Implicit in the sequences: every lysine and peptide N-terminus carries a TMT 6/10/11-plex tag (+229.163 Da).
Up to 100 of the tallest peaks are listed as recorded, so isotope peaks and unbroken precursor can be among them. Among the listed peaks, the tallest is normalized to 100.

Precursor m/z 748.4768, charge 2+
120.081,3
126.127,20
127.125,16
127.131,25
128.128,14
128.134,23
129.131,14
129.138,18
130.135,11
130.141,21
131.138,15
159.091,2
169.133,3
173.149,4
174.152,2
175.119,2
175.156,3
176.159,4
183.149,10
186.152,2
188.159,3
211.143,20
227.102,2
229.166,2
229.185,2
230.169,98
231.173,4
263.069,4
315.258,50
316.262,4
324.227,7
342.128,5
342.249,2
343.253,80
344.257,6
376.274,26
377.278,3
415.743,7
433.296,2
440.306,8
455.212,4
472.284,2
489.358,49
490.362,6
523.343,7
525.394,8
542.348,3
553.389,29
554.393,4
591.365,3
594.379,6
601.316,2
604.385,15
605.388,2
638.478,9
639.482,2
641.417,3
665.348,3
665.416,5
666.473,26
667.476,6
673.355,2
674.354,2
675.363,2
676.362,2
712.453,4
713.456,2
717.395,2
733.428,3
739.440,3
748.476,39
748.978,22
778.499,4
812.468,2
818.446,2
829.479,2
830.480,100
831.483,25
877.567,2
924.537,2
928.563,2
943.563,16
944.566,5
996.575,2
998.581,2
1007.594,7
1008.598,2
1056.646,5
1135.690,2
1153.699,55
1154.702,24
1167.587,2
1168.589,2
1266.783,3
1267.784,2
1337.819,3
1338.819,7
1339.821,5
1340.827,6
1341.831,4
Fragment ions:
* 376.27 = y(1) +K
* 489.36 = y(2) +L
* 604.39 = y(3) +D
* 733.43 = y(4) +E
* 830.48 = y(5) +P
* 415.74 = y(5)²⁺
* 943.56 = y(6) +L
* 472.28 = y(6)²⁺
* 1056.65 = y(7) +L
* 1153.70 = y(8) +P
* 343.25 = b(1) +L
* 440.31 = b(2) +P
* 553.39 = b(3) +L
* 666.47 = b(4) +L
* 1007.59 = b(7) +PED
* 812.47 = y(5)-H2O
* 1135.69 = y(8)-H2O
* 315.26 = a(1)
* 525.39 = a(3)
* 638.48 = a(4)
* 748.48 = precursor²⁺
* 183.15 = int. PL-CO
* 211.14 = int. PL
* 227.10 = int. PE
* 324.23 = int. PLL
* 342.13 = int. PED
* 455.21 = int. LPED
* 665.35 = int. PLLPED
* 230.17 = cleaved tag
* 126.13 = reporter ion
* 127.13 = reporter ion
* 127.13 = reporter ion
* 128.13 = reporter ion
* 128.13 = reporter ion
* 129.13 = reporter ion
* 129.14 = reporter ion
* 130.14 = reporter ion
* 130.14 = reporter ion
* 131.14 = reporter ion
* 231.17 = cleaved tag M+1
* 316.26 = a(1) M+1
* 344.26 = b(1) M+1
* 377.28 = y(1) M+1
* 490.36 = y(2) M+1
* 554.39 = b(3) M+1
* 605.39 = y(3) M+1
* 639.48 = a(4) M+1
* 667.48 = b(4) M+1
* 748.98 = precursor²⁺ M+1
* 831.48 = y(5) M+1
* 944.57 = y(6) M+1
* 1008.60 = b(7) M+1
* 1154.70 = y(8) M+1
Peptide: LPLLPEDLK
Match probability: 0.99
Modifications: only the fixed ones
Share of listed intensity explained: 88%
Bonds covered: 8 of 8
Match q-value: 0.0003
From protein: N-acetylgalactosaminyltransferase 6 (Pgant6, Q6WV16)
Location: 354-362
Precursor neutral mass: 1494.939 Da

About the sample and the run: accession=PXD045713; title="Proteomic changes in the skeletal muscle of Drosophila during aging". The biological source of the sample is Drosophila melanogaster. Recorded for this sample: run type: fraction series; strain: w1118; material: thorax (skeletal muscle), male; mixed conditions: age 1 week and 8 weeks; fraction: 4. Cleaved with trypsin. These are HCD spectra acquired on Orbitrap Fusion.